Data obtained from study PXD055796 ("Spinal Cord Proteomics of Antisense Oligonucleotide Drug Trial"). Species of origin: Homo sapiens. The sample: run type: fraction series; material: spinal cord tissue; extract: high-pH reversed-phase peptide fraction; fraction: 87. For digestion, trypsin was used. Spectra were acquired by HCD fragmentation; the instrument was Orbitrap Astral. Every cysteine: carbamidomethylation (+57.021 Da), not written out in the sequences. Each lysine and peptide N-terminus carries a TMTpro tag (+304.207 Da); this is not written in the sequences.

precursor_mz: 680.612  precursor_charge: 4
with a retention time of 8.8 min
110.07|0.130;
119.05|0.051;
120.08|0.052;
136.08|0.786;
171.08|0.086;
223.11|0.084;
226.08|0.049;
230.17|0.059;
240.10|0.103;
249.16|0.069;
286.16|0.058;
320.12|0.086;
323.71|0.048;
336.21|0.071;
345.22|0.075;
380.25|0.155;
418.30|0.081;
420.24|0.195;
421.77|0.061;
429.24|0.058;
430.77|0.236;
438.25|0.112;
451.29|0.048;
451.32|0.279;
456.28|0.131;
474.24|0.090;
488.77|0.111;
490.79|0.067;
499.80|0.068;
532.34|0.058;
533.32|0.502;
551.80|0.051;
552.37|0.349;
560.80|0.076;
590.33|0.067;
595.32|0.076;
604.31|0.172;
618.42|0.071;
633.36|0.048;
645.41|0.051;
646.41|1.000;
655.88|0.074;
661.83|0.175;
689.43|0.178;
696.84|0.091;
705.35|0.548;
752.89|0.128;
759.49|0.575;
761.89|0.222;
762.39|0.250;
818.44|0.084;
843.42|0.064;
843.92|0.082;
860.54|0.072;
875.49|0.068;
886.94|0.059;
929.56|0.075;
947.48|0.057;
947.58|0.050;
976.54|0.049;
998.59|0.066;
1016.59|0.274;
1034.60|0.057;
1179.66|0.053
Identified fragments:
646.41: b3
136.08: immonium Y
759.49: b4
705.35: y11++
533.32: b2
552.37: y2
451.32: y1
1016.59: b7-H2O
762.39: y12++ iso1
761.89: y12++
420.24: b1
689.43: y3
661.83: y10++
604.31: y9++
110.07: immonium H
752.89: y12-H2O++
438.25: y5++
488.77: y6++
696.84: y11-NH3++
843.92: y13++ iso1
560.80: y8++
595.32: y9-H2O++
929.56: b6-H2O
345.22: y3++
860.54: b5
618.42: a3
336.21: y3-H2O++
875.49: y5
843.42: y13++
886.94: y14++
429.24: y5-H2O++
1034.60: b7
1179.66: b8-H2O
551.80: y8-H2O++
947.58: b6
976.54: y6
Best hit: DLLLTSSYLSDSGSTGEHTK
Estimated probability: 99%
Competing matches: none found
PTMs: only the fixed ones
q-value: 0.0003
Order not fixed by the main ion series: G13-S14, G16-E17